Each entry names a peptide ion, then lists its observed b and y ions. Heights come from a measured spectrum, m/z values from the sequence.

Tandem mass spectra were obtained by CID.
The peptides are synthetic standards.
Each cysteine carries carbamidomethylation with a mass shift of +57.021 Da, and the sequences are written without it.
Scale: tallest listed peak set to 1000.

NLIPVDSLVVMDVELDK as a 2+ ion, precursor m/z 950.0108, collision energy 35
Masse 341.2183 Int. 244 <b3>
Masse 375.2238 Int. 23 <y3>
Masse 438.2711 Int. 15 <b4>
Masse 504.2664 Int. 35 <y4>
Masse 524.2732 Int. 19 <y9++>
Masse 537.3395 Int. 11 <b5>
Masse 603.3348 Int. 34 <y5>
Masse 624.3312 Int. 15 <y11++>
Masse 652.3665 Int. 11 <b6>
Masse 718.3618 Int. 70 <y6>
Masse 731.3789 Int. 8 <y13++>
Masse 739.3985 Int. 31 <b7>
Masse 779.9053 Int. 432 <y14++>
Masse 836.4473 Int. 234 <y15++>
Masse 849.4022 Int. 149 <y7>
Masse 852.4825 Int. 54 <b8>
Masse 1047.5391 Int. 85 <y9>
Masse 1050.6194 Int. 40 <b10>
Masse 1160.6232 Int. 40 <y10>
Masse 1181.6599 Int. 42 <b11>
Masse 1247.6552 Int. 35 <y11>
Masse 1296.6868 Int. 19 <b12>
Masse 1362.6821 Int. 50 <y12>
Masse 1395.7552 Int. 22 <b13>
Masse 1461.7505 Int. 6 <y13>
Masse 1524.7979 Int. 17 <b14>
Masse 1558.8033 Int. 1000 <y14>
Masse 1637.8818 Int. 7 <b15>
Masse 1671.8873 Int. 22 <y15>
Masse 1752.9088 Int. 25 <b16>

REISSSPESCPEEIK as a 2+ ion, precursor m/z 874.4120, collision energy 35
Masse 260.1969 Int. 87 <y2>
Masse 286.1510 Int. 52 <b2>
Masse 389.2395 Int. 117 <y3>
Masse 399.2350 Int. 64 <b3>
Masse 486.2671 Int. 62 <b4>
Masse 487.2329 Int. 43 <b9++>
Masse 496.2237 Int. 58 <y8++>
Masse 518.2820 Int. 40 <y4>
Masse 567.2482 Int. 9 <b10++>
Masse 573.2991 Int. 73 <b5>
Masse 588.2661 Int. 23 <y10++>
Masse 615.3348 Int. 472 <y5>
Masse 660.3311 Int. 464 <b6>
Masse 675.2981 Int. 76 <y12++>
Masse 744.8172 Int. 55 <b13++>
Masse 757.3839 Int. 83 <b7>
Masse 775.3655 Int. 131 <y6>
Masse 801.3593 Int. 88 <b14++>
Masse 862.3975 Int. 236 <y7>
Masse 886.4265 Int. 506 <b8>
Masse 973.4585 Int. 184 <b9>
Masse 991.4401 Int. 6 <y8>
Masse 1088.4928 Int. 296 <y9>
Masse 1133.4891 Int. 1000 <b10>
Masse 1175.5249 Int. 53 <y10>
Masse 1230.5419 Int. 20 <b11>
Masse 1262.5569 Int. 15 <y11>
Masse 1349.5890 Int. 10 <y12>
Masse 1359.5845 Int. 259 <b12>
Masse 1462.6730 Int. 30 <y13>
Masse 1488.6271 Int. 526 <b13>
Masse 1591.7156 Int. 48 <y14>
Masse 1601.7112 Int. 186 <b14>

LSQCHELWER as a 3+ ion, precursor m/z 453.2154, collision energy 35
Masse 175.1190 Int. 21 <y1>
Masse 201.1234 Int. 73 <b2>
Masse 245.6241 Int. 9 <y3++>
Masse 302.1661 Int. 2 <y4++>
Masse 304.1616 Int. 30 <y2>
Masse 313.6394 Int. 9 <b5++>
Masse 329.1819 Int. 4 <b3>
Masse 366.6874 Int. 6 <y5++>
Masse 378.1607 Int. 35 <b6++>
Masse 434.7027 Int. 24 <b7++>
Masse 435.2169 Int. 69 <y6++>
Masse 489.2126 Int. 4 <b4>
Masse 490.2408 Int. 96 <y3>
Masse 515.2322 Int. 164 <y7++>
Masse 527.7424 Int. 6 <b8++>
Masse 579.2615 Int. 366 <y8++>
Masse 592.2637 Int. 13 <b9++>
Masse 603.3250 Int. 50 <y4>
Masse 622.7775 Int. 1000 <y9++>
Masse 626.2715 Int. 11 <b5>
Masse 732.3675 Int. 25 <y5>
Masse 755.3141 Int. 11 <b6>
Masse 868.3982 Int. 4 <b7>
Masse 869.4265 Int. 11 <y6>
Masse 1029.4570 Int. 3 <y7>
Masse 1054.4774 Int. 1 <b8>

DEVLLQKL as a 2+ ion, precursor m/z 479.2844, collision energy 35
Masse 245.0768 Int. 863 <b2>
Masse 251.1734 Int. 1 <y4++>
Masse 260.1969 Int. 395 <y2>
Masse 344.1452 Int. 774 <b3>
Masse 357.2496 Int. 72 <y6++>
Masse 388.2554 Int. 414 <y3>
Masse 413.7371 Int. 1000 <b7++>
Masse 421.7709 Int. 29 <y7++>
Masse 457.2293 Int. 702 <b4>
Masse 501.3395 Int. 748 <y4>
Masse 570.3134 Int. 546 <b5>
Masse 614.4236 Int. 949 <y5>
Masse 698.3719 Int. 681 <b6>
Masse 713.4920 Int. 858 <y6>
Masse 826.4669 Int. 732 <b7>

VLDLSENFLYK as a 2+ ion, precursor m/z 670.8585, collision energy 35
Masse 213.1598 Int. 127 <b2>
Masse 310.1761 Int. 194 <y2>
Masse 328.1867 Int. 424 <b3>
Masse 407.2107 Int. 1 <y6++>
Masse 423.2602 Int. 101 <y3>
Masse 441.2708 Int. 155 <b4>
Masse 450.7267 Int. 4 <y7++>
Masse 507.2687 Int. 8 <y8++>
Masse 528.3028 Int. 97 <b5>
Masse 564.7822 Int. 69 <y9++>
Masse 570.3286 Int. 104 <y4>
Masse 621.3243 Int. 113 <y10++>
Masse 657.3454 Int. 54 <b6>
Masse 684.3715 Int. 178 <y5>
Masse 771.3883 Int. 40 <b7>
Masse 813.4141 Int. 353 <y6>
Masse 900.4462 Int. 1000 <y7>
Masse 918.4567 Int. 51 <b8>
Masse 1013.5302 Int. 291 <y8>
Masse 1031.5408 Int. 157 <b9>
Masse 1128.5571 Int. 945 <y9>
Masse 1194.6041 Int. 96 <b10>
Masse 1241.6412 Int. 31 <y10>

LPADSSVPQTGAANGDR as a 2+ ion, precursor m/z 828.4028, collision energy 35
Masse 282.1812 Int. 4 <b3>
Masse 290.1459 Int. 2 <y2>
Masse 347.1674 Int. 5 <y3>
Masse 381.1805 Int. 1 <y8++>
Masse 397.2082 Int. 32 <b4>
Masse 461.2103 Int. 14 <y4>
Masse 484.2402 Int. 23 <b5>
Masse 493.7361 Int. 9 <y10++>
Masse 532.2474 Int. 22 <y5>
Masse 543.2703 Int. 4 <y11++>
Masse 571.2722 Int. 13 <b6>
Masse 603.2845 Int. 8 <y6>
Masse 630.3024 Int. 1 <y13++>
Masse 660.3060 Int. 43 <y7>
Masse 670.3406 Int. 162 <b7>
Masse 723.3344 Int. 4 <y15++>
Masse 761.3536 Int. 37 <y8>
Masse 767.3934 Int. 2 <b8>
Masse 771.8608 Int. 56 <y16++>
Masse 889.4122 Int. 8 <y9>
Masse 895.4520 Int. 10 <b9>
Masse 986.4650 Int. 1000 <y10>
Masse 996.4996 Int. 10 <b10>
Masse 1053.5211 Int. 4 <b11>
Masse 1085.5334 Int. 47 <y11>
Masse 1124.5582 Int. 10 <b12>
Masse 1172.5654 Int. 35 <y12>
Masse 1195.5953 Int. 7 <b13>
Masse 1259.5974 Int. 41 <y13>
Masse 1309.6383 Int. 6 <b14>
Masse 1366.6598 Int. 1 <b15>
Masse 1374.6244 Int. 15 <y14>
Masse 1445.6615 Int. 17 <y15>
Masse 1481.6866 Int. 13 <b16>

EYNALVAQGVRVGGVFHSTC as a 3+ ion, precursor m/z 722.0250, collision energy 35
Masse 280.0962 Int. 28 <y2>
Masse 293.1132 Int. 33 <b2>
Masse 326.1314 Int. 58 <y5++>
Masse 367.1282 Int. 38 <y3>
Masse 375.6656 Int. 39 <y6++>
Masse 404.1763 Int. 33 <y7++>
Masse 407.1561 Int. 44 <b3>
Masse 478.1932 Int. 94 <b4>
Masse 482.2213 Int. 52 <y9++>
Masse 504.1871 Int. 74 <y4>
Masse 560.2719 Int. 276 <y10++>
Masse 591.2773 Int. 478 <b5>
Masse 601.3198 Int. 183 <b11++>
Masse 609.8060 Int. 181 <y11++>
Masse 638.3168 Int. 332 <y12++>
Masse 651.2555 Int. 190 <y5>
Masse 679.3647 Int. 178 <b13++>
Masse 690.3457 Int. 401 <b6>
Masse 702.3461 Int. 119 <y13++>
Masse 707.8755 Int. 255 <b14++>
Masse 737.8646 Int. 1000 <y14++>
Masse 750.3239 Int. 37 <y6>
Masse 757.4097 Int. 55 <b15++>
Masse 761.3828 Int. 49 <b7>
Masse 787.3988 Int. 817 <y15++>
Masse 807.3454 Int. 128 <y7>
Masse 830.9439 Int. 48 <b16++>
Masse 843.9409 Int. 558 <y16++>
Masse 864.3669 Int. 220 <y8>
Masse 879.4594 Int. 143 <y17++>
Masse 889.4414 Int. 82 <b8>
Masse 899.4734 Int. 80 <b17++>
Masse 936.4809 Int. 271 <y18++>
Masse 946.4629 Int. 59 <b9>
Masse 963.4353 Int. 78 <y9>
Masse 993.5132 Int. 158 <b19++>
Masse 1018.0125 Int. 48 <y19++>
Masse 1045.5312 Int. 35 <b10>
Masse 1119.5364 Int. 73 <y10>
Masse 1201.6324 Int. 28 <b11>
Masse 1218.6049 Int. 6 <y11>
Masse 1275.6262 Int. 13 <y12>
Masse 1300.7008 Int. 2 <b12>
Masse 1474.7219 Int. 1 <y14>

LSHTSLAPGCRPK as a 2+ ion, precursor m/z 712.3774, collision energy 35
Masse 201.1234 Int. 4 <b2>
Masse 244.1656 Int. 32 <y2>
Masse 320.1767 Int. 63 <b6++>
Masse 338.1823 Int. 109 <b3>
Masse 393.2080 Int. 20 <y7++>
Masse 400.2667 Int. 55 <y3>
Masse 404.2216 Int. 12 <b8++>
Masse 439.2299 Int. 168 <b4>
Masse 449.7500 Int. 12 <y8++>
Masse 493.2660 Int. 14 <y9++>
Masse 512.7477 Int. 6 <b10++>
Masse 526.2620 Int. 94 <b5>
Masse 543.7899 Int. 59 <y10++>
Masse 560.2973 Int. 41 <y4>
Masse 590.7982 Int. 71 <b11++>
Masse 612.3193 Int. 641 <y11++>
Masse 617.3188 Int. 54 <y5>
Masse 639.3246 Int. 538 <b12++>
Masse 639.3461 Int. 538 <b6>
Masse 655.8353 Int. 236 <y12++>
Masse 785.4087 Int. 1000 <y7>
Masse 807.4359 Int. 44 <b8>
Masse 864.4574 Int. 14 <b9>
Masse 898.4927 Int. 336 <y8>
Masse 985.5248 Int. 493 <y9>
Masse 1024.4880 Int. 19 <b10>
Masse 1086.5724 Int. 313 <y10>
Masse 1180.5891 Int. 110 <b11>
Masse 1223.6313 Int. 28 <y11>
Masse 1277.6420 Int. 13 <b12>

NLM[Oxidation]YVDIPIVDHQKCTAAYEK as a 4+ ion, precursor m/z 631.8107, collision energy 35
Masse 220.1130 Int. 5 <y3++>
Masse 228.1343 Int. 67 <b2>
Masse 276.1554 Int. 18 <y2>
Masse 324.1603 Int. 8 <y8+++>
Masse 375.1697 Int. 100 <b3>
Masse 412.5328 Int. 60 <y10+++>
Masse 421.6893 Int. 21 <y7++>
Masse 439.2187 Int. 20 <y3>
Masse 450.8751 Int. 23 <y11+++>
Masse 483.8979 Int. 37 <y12+++>
Masse 510.2558 Int. 32 <y4>
Masse 521.5926 Int. 33 <y13+++>
Masse 538.2330 Int. 88 <b4>
Masse 553.9435 Int. 1000 <y14+++>
Masse 581.2930 Int. 55 <y5>
Masse 591.6382 Int. 200 <y15+++>
Masse 614.9674 Int. 171 <b15+++>
Masse 618.2955 Int. 87 <y10++>
Masse 637.3014 Int. 37 <b5>
Masse 648.6500 Int. 24 <b16+++>
Masse 663.0033 Int. 144 <y17+++>
Masse 672.3290 Int. 41 <b17+++>
Masse 675.8090 Int. 54 <y11++>
Masse 682.3406 Int. 49 <y6>
Masse 713.8554 Int. 25 <b12++>
Masse 717.3577 Int. 619 <y18+++>
Masse 725.3432 Int. 123 <y12++>
Masse 750.3625 Int. 26 <b19+++>
Masse 752.3284 Int. 225 <b6>
Masse 777.8847 Int. 49 <b13++>
Masse 781.8852 Int. 161 <y13++>
Masse 793.3767 Int. 39 <b20+++>
Masse 830.4116 Int. 938 <y14++>
Masse 841.9322 Int. 121 <b14++>
Masse 842.3713 Int. 99 <y7>
Masse 865.4124 Int. 162 <b7>
Masse 886.9536 Int. 31 <y15++>
Masse 921.9475 Int. 7 <b15++>
Masse 944.4671 Int. 271 <y16++>
Masse 962.4652 Int. 12 <b8>
Masse 970.4662 Int. 9 <y8>
Masse 972.4713 Int. 7 <b16++>
Masse 1007.9899 Int. 5 <b17++>
Masse 1043.5084 Int. 6 <b18++>
Masse 1075.5330 Int. 17 <y18++>
Masse 1075.5492 Int. 17 <b9>
Masse 1125.0402 Int. 1 <b19++>
Masse 1174.6177 Int. 2 <b10>
Masse 1189.5614 Int. 2 <b20++>
Masse 1235.5837 Int. 4 <y10>
Masse 1289.6447 Int. 3 <b11>

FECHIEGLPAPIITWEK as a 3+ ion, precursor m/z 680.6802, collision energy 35
Masse 276.1554 Int. 12 <y2>
Masse 277.1183 Int. 11 <b2>
Masse 282.1448 Int. 4 <y4++>
Masse 344.1496 Int. 18 <b5++>
Masse 408.6709 Int. 17 <b6++>
Masse 437.1489 Int. 38 <b3>
Masse 437.1816 Int. 38 <b7++>
Masse 443.7553 Int. 395 <y7++>
Masse 462.2347 Int. 45 <y3>
Masse 493.7237 Int. 179 <b8++>
Masse 527.8002 Int. 1000 <y9++>
Masse 542.2501 Int. 59 <b9++>
Masse 563.2824 Int. 111 <y4>
Masse 574.2078 Int. 11 <b4>
Masse 577.7686 Int. 238 <b10++>
Masse 612.8530 Int. 33 <y11++>
Masse 626.2950 Int. 43 <b11++>
Masse 676.3665 Int. 4 <y5>
Masse 687.2919 Int. 11 <b5>
Masse 733.9163 Int. 33 <y13++>
Masse 739.3790 Int. 37 <b13++>
Masse 789.4505 Int. 45 <y6>
Masse 802.4457 Int. 7 <y14++>
Masse 816.3345 Int. 21 <b6>
Masse 873.3560 Int. 39 <b7>
Masse 882.4611 Int. 41 <y15++>
Masse 882.9425 Int. 41 <b15++>
Masse 886.5033 Int. 365 <y7>
Masse 946.9824 Int. 12 <y16++>
Masse 947.4638 Int. 44 <b16++>
Masse 957.5404 Int. 47 <y8>
Masse 986.4400 Int. 488 <b8>
Masse 1054.5931 Int. 212 <y9>
Masse 1083.4928 Int. 3 <b9>
Masse 1154.5299 Int. 117 <b10>
Masse 1167.6772 Int. 12 <y10>
Masse 1224.6987 Int. 1 <y11>

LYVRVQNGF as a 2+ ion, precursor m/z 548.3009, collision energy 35
Masse 166.0863 Int. 81 <y1>
Masse 223.1077 Int. 144 <y2>
Masse 277.1547 Int. 486 <b2>
Masse 316.2000 Int. 3 <b5++>
Masse 337.1506 Int. 253 <y3>
Masse 376.2231 Int. 82 <b3>
Masse 380.2292 Int. 30 <b6++>
Masse 410.2272 Int. 26 <y7++>
Masse 437.2507 Int. 135 <b7++>
Masse 465.7614 Int. 556 <b8++>
Masse 491.7589 Int. 63 <y8++>
Masse 532.3242 Int. 223 <b4>
Masse 564.2776 Int. 95 <y5>
Masse 631.3926 Int. 289 <b5>
Masse 720.3787 Int. 322 <y6>
Masse 759.4512 Int. 755 <b6>
Masse 819.4471 Int. 1000 <y7>
Masse 873.4941 Int. 232 <b7>
Masse 930.5156 Int. 173 <b8>
Masse 982.5105 Int. 48 <y8>

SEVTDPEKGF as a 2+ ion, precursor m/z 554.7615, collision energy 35
Masse 166.0863 Int. 62 <y1>
Masse 217.0819 Int. 481 <b2>
Masse 223.1077 Int. 176 <y2>
Masse 289.1526 Int. 4 <y5++>
Masse 316.1503 Int. 385 <b3>
Masse 346.6661 Int. 6 <y6++>
Masse 351.2027 Int. 103 <y3>
Masse 397.1900 Int. 12 <y7++>
Masse 417.1980 Int. 203 <b4>
Masse 443.7113 Int. 8 <b8++>
Masse 446.7242 Int. 240 <y8++>
Masse 472.2220 Int. 66 <b9++>
Masse 480.2453 Int. 21 <y4>
Masse 511.2455 Int. 15 <y9++>
Masse 532.2249 Int. 649 <b5>
Masse 577.2980 Int. 1000 <y5>
Masse 629.2777 Int. 8 <b6>
Masse 692.3250 Int. 473 <y6>
Masse 758.3203 Int. 90 <b7>
Masse 793.3727 Int. 918 <y7>
Masse 886.4153 Int. 296 <b8>
Masse 892.4411 Int. 564 <y8>
Masse 943.4367 Int. 275 <b9>
Masse 1021.4836 Int. 2 <y9>

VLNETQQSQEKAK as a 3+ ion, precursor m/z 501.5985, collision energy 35
Masse 147.1128 Int. 1 <y1>
Masse 173.6261 Int. 1 <y3++>
Masse 213.1598 Int. 65 <b2>
Masse 218.1499 Int. 1 <y2>
Masse 302.1767 Int. 1 <y5++>
Masse 327.2027 Int. 7 <b3>
Masse 345.6927 Int. 2 <y6++>
Masse 346.2449 Int. 4 <y3>
Masse 409.7220 Int. 1 <y7++>
Masse 456.2453 Int. 6 <b4>
Masse 473.7513 Int. 5 <y8++>
Masse 475.2875 Int. 1 <y4>
Masse 524.2751 Int. 35 <y9++>
Masse 557.2930 Int. 2 <b5>
Masse 588.7964 Int. 33 <y10++>
Masse 603.3461 Int. 2 <y5>
Masse 643.3228 Int. 1 <b11++>
Masse 645.8179 Int. 1000 <y11++>
Masse 678.8413 Int. 2 <b12++>
Masse 685.3515 Int. 1 <b6>
Masse 690.3781 Int. 2 <y6>
Masse 702.3599 Int. 149 <y12++>
Masse 813.4101 Int. 1 <b7>
Masse 818.4366 Int. 2 <y7>
Masse 900.4421 Int. 1 <b8>
Masse 946.4952 Int. 1 <y8>
Masse 1028.5007 Int. 1 <b9>
Masse 1047.5430 Int. 1 <y9>
Masse 1157.5433 Int. 1 <b10>